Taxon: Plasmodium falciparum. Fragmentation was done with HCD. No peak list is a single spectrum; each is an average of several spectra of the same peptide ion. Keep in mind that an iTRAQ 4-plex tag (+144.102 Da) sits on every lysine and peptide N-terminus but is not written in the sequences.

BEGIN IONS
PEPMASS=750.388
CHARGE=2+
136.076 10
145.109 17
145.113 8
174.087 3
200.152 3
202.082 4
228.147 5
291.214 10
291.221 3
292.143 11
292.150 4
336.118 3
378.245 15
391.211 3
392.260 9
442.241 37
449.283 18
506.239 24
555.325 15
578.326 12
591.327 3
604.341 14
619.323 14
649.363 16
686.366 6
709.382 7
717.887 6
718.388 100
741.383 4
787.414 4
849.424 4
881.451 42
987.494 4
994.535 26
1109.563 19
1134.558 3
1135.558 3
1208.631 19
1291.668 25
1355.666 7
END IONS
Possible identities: {"M(+15.99)VDIMTAEASK": "high, 99%"}
PTMs: oxidation on M1; Chemical formula: C57[13C]6H110N14[15N]2O21S2; Theoretical neutral mass: 1498.7615 Da; Backbone bonds with an ion: 9 of 10; Protein: Small ribosomal subunit protein eS1 (RPS3A, O97313); Organism: Plasmodium falciparum; Order not fixed by the main ion series: M5-T6
Identified fragments:
y1: 291.214
y2: 378.245
y3: 449.283
y4: 578.326
y5: 649.363
y7: 881.451
y8: 994.535
y9: 1109.563
y10: 1208.631
b1: 292.143
b2: 391.211
b3: 506.239
b4: 619.323
b3-CH4SO: 442.241
b4-CH4SO: 555.325
b5-CH4SO: 686.366
b6-CH4SO: 787.414
b8-CH4SO: 987.494
a4: 591.327
precursor-CH4SO^2+: 718.388
precursor-H2O^2+: 741.383
tag ion: 145.109